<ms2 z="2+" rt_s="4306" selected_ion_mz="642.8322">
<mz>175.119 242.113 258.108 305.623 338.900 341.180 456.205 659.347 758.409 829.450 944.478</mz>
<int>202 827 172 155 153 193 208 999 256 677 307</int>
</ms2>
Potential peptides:
1) [+27.9949]-VNVDAVGGEALGR (prob. 90%)
Intensity explained: 93% | Cleavages seen: 6 of 12 | Taxon: Homo sapiens | Observed mass: 1283.650 Da | Stretches of unproven order: V1-N2, G7-G12
Ion assignments: 175.119 y1; 242.113 b2; 258.108 int(GEA); 341.180 b3; 456.205 b4; 659.347 y7; 758.409 y8; 829.450 y9; 944.478 y10

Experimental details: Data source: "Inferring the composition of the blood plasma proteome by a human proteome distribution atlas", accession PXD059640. Sample organism: Homo sapiens. Proteolysis was carried out with trypsin. Mass spectrometer Q Exactive, fragmentation HCD.